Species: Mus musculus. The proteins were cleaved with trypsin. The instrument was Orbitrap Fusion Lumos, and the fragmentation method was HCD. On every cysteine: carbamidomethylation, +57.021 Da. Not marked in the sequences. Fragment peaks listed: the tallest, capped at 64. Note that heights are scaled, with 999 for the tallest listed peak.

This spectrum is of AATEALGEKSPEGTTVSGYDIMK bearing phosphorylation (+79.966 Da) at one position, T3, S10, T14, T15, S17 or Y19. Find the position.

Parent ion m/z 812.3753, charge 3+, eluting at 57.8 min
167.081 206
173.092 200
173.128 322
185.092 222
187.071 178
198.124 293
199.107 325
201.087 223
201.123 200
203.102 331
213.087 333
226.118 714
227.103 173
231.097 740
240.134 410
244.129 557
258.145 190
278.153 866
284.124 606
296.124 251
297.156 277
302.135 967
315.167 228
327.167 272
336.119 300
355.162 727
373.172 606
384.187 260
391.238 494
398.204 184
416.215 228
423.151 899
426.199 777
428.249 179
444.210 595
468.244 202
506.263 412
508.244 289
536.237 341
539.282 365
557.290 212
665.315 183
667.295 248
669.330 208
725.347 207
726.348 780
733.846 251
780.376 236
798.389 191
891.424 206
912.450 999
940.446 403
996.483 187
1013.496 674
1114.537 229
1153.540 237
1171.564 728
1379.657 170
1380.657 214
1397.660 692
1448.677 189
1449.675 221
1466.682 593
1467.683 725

On the basis of y10+ at 1114.537, y11+ at 1171.564 and y13+ at 1397.660, the site that fits is S10, not T14. S10, not T15, is consistent with y9+ at 1013.496, y11+ at 1171.564 and y13+ at 1397.660. b3+ at 244.129, b4+ at 373.172 and b5+ at 444.210 can be explained by S10 but not by T3. The location is S10: AATEALGEKS[Phospho]PEGTTVSGYDIMK.

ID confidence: very strong
Fragment assignments: AT internal at 173.09 | TV-CO internal at 173.13 | TT-H2O internal at 185.09 | GE internal at 187.07 | PE-CO internal at 199.11 | EA internal at 201.09 | TV internal at 201.12 | TT internal at 203.10 | TE-H2O internal at 213.09 | b3-H2O+ at 226.12 | PE internal at 227.10 | TE internal at 231.10 | EK-H2O internal at 240.13 | b3+ at 244.13 | EK internal at 258.15 | y2+ at 278.15 | PEG internal at 284.12 | GEK-H2O internal at 297.16 | ATE internal at 302.14 | GEK internal at 315.17 | GYD internal at 336.12 | b4-H2O+ at 355.16 | b4+ at 373.17 | y3+ at 391.24 | a5+ at 416.22 | SGYD internal at 423.15 | b5-H2O+ at 426.20 | LGEK internal at 428.25 | b5+ at 444.21 | y4+ at 506.26 | b6-H2O+ at 539.28 | b6+ at 557.29 | y5+ at 669.33 | b8-H2O+ at 725.35 | y6+ at 726.35 | y14-H3PO4++ at 733.85 | y8+ at 912.45 | y9+ at 1013.50 | y10+ at 1114.54 | y11+ at 1171.56 | y13-H2O+ at 1379.66 | y13-H2O+ iso1 at 1380.66 | y13+ at 1397.66 | y14-H3PO4+ at 1466.68 | y14-H3PO4+ iso1 at 1467.68